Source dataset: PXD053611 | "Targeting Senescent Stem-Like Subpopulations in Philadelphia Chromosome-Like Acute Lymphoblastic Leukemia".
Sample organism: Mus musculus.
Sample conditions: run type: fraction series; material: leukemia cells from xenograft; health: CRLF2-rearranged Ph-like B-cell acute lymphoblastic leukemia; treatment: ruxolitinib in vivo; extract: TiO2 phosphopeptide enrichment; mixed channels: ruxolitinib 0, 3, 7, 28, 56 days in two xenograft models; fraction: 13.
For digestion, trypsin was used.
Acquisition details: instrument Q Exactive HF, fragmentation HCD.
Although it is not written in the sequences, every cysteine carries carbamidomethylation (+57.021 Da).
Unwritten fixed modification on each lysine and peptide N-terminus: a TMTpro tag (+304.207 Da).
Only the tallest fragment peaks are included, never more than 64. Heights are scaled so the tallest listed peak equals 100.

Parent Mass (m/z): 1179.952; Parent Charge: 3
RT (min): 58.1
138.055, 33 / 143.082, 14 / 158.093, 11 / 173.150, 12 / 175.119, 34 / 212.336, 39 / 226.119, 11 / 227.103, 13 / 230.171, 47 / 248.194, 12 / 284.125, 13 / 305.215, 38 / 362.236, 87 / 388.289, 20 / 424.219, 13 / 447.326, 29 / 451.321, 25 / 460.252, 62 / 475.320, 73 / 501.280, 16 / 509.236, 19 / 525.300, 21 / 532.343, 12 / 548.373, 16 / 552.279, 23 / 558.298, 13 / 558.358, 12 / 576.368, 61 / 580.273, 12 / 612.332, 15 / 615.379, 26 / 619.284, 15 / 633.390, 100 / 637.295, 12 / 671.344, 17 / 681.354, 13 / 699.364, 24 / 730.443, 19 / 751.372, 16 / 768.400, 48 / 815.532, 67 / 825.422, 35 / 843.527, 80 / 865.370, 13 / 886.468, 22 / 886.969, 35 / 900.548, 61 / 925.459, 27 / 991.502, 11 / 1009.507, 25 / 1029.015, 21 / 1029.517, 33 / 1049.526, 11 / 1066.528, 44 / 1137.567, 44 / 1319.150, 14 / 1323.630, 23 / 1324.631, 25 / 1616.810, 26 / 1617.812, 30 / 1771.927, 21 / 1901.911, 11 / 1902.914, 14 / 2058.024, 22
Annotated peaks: 175.12 (y1 +R), 501.28 (y5), 558.30 (y6 +G), 362.24 (b1 +G), 475.32 (b2 +L), 576.37 (b3 +T), 633.39 (b4 +G), 730.44 (b5 +P), 843.53 (b6 +I), 900.55 (b7 +G), 158.09 (y1-NH3), 552.28 (y13-H3PO4^2), 558.36 (b3-H2O), 615.38 (b4-H2O), 447.33 (a2), 548.37 (a3), 815.53 (a6), 226.12 (int GPA), 305.22 (tag ion)
Sequence: GLTGPIGPPGPAGAPGDKGEAGPS(+79.97)GPPGPTGAR via the M+2 peak (prob. 0.90)
Modifications: phosphorylation on S24
Theoretical neutral mass: 3534.8117 Da
Explained intensity: 43%
Source protein: Collagen alpha-1(I) chain (Col1a1, P11087)
Residues: 753-785
Species: Mus musculus
Order taken from the database: P8-P27, P29-A32